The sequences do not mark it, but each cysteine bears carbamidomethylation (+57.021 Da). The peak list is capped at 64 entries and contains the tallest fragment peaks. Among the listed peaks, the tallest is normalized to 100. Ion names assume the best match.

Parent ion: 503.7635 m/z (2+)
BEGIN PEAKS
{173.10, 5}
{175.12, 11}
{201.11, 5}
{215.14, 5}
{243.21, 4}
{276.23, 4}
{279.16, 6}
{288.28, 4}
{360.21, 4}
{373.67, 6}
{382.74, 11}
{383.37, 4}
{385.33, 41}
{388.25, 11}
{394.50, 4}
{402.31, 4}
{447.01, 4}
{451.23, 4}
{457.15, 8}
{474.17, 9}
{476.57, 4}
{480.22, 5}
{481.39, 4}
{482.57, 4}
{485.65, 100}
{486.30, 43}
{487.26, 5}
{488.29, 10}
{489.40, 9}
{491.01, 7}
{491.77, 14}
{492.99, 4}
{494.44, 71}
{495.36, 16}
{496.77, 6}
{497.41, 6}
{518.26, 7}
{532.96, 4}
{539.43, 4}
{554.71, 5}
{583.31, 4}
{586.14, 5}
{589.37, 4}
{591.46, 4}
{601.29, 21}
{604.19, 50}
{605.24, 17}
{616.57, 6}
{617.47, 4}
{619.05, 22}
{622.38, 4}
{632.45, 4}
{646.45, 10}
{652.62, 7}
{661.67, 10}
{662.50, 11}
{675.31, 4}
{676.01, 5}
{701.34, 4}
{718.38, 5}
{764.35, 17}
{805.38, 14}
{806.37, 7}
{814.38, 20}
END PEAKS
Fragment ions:
- 175.12: y1
- 288.28: y2
- 385.33: y3
- 486.30: y4
- 601.29: y5
- 764.35: y6
- 382.74: y6++
- 243.21: b2
- 622.38: b5
- 583.31: y5-H2O
- 388.25: b3-H2O
- 604.19: b5-H2O
- 701.34: b6-H2O
- 814.38: b7-H2O
- 215.14: a2
- 494.44: parent-H2O++
- 487.26: y4 13C
- 605.24: b5-H2O 13C
Sequence: ELYDTPIR
Confidence: very high
Lower-ranked matches: -
PTMs: none
Molecular formula: C45H71N11O15
Theoretical neutral mass: 1005.5131 Da
Precursor error: -0.7 ppm
Share of listed intensity explained: 46%
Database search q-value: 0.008
Observed mass: 1005.512 Da

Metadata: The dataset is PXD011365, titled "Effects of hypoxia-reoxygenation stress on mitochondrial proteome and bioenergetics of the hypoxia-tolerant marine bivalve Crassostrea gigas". Origin (species): Magallana gigas. Sample conditions: material: gill mitochondria; extract: phosphoprotein-enriched mitochondrial proteins. The protease used was trypsin. Fragment m/z values are accurate only to about 0.5.